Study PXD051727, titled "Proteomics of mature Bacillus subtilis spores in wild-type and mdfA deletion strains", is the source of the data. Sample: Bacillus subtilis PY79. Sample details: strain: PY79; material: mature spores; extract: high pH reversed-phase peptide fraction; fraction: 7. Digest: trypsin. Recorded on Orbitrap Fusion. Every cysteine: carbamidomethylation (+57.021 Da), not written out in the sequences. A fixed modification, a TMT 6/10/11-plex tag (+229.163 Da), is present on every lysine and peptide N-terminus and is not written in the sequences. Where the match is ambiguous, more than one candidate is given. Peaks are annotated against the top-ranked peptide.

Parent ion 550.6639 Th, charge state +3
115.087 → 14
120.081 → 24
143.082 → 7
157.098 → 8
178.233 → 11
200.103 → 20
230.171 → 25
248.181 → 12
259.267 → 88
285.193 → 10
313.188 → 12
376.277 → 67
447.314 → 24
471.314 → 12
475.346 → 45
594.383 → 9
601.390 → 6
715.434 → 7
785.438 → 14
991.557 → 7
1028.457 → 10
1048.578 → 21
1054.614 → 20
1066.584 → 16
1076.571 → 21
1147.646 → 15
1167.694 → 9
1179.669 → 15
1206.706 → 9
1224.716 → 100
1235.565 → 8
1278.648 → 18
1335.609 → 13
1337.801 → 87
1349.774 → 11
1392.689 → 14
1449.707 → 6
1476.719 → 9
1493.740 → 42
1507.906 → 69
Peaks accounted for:
y1 +K: 376.277
y8: 1179.669
b3 +GAL: 471.314
b5 +PF: 715.434
immonium F: 120.081
intact tag: 230.171
Ranking:
1) GALPFM[Oxidation]ADLIK, 0.85
2) other, 0.15
Mods: oxidation on M6; Molecular formula: C71[13C]8H130N14[15N]2O19S; Share of listed intensity explained: 16%; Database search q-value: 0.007; Organism: Bacillus subtilis; Neutral mass: 1648.970 Da